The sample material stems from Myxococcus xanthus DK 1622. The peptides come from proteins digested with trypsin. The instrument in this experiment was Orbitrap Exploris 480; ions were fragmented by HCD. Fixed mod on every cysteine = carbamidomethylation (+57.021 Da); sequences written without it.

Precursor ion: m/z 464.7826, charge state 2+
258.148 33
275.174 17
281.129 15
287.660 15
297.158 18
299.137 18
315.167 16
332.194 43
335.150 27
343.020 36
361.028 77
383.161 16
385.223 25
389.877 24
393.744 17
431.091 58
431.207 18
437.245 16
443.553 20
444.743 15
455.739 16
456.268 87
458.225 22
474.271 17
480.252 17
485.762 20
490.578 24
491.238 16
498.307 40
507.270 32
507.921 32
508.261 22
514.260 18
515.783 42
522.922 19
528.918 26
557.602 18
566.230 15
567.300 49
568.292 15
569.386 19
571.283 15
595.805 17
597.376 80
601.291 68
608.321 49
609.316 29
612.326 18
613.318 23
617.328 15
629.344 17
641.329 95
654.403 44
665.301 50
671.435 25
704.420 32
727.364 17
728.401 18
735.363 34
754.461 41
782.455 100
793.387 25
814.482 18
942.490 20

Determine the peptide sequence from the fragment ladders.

Neutral mass 927.551 Da (precursor m/z 464.7826, 2+).

b ions: N-terminus first, starting mass one proton (1.007):
b ion 385.223: +384.216 = residues not identified by this step
b ion 498.307: +113.084 = L/I
b ion 597.376: +99.069 = V
b ion 654.403: +57.027 = G
b ion 782.455: +128.052 = Q
From: last b ion; to: whole peptide (MH+ - H2O); difference: 128.09 = K

Putting the steps together: (384.216 Da)LVGQK. This is not a full sequence. Any L could be I.

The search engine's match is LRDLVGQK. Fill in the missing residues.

The gap of 384.216 is LRD, calculated 384.212.
The whole peptide comes to 927.550 Da, against 927.551 measured.

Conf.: confident, 98%
Assigned peaks: 275.174 is y2 +QK, 332.194 is y3 +G, 385.223 is b3 +LRD, 498.307 is b4 +L, 597.376 is b5 +V, 654.403 is b6 +G, 782.455 is b7 +Q, 258.148 is y2-NH3, 315.167 is y3-NH3, 754.461 is a7, 456.268 is p-NH3²⁺